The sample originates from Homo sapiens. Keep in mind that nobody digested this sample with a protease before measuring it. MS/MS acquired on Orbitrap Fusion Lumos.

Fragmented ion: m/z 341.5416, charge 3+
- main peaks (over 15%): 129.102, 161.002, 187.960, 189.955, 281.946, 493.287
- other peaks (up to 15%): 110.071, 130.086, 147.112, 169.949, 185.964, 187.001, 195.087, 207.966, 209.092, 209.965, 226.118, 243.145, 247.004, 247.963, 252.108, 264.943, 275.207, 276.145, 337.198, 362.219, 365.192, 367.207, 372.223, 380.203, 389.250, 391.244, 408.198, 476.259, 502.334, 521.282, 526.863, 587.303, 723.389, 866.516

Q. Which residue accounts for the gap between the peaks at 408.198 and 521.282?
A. The step is 113.084; leucine or isoleucine (L/I) has residue mass 113.084 and matches it.

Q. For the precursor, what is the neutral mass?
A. With 1.00728 as the proton mass, (m/z − 1.00728) × 3 = 1021.603 Da.

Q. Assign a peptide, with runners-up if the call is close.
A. GVHGGLINKK (almost certain, 99%)

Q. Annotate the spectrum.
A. 129.102 a2 | 493.287 a6 | 389.250 y3 | 110.071 imm(H) | 408.198 b5 | 521.282 b6 | 502.334 y4 | 866.516 y8 | 275.207 y2 | 372.223 y3-NH3 | 147.112 y1 | 276.145 b3-H2O | 130.086 y1-NH3 | 380.203 a5

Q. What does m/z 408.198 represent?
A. The peak at m/z 408.198 comes from b5, that is, the first 5 residues (GVHGG), charge 1+.

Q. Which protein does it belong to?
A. Profilin-1 (PFN1, P07737), residues 118 to 127.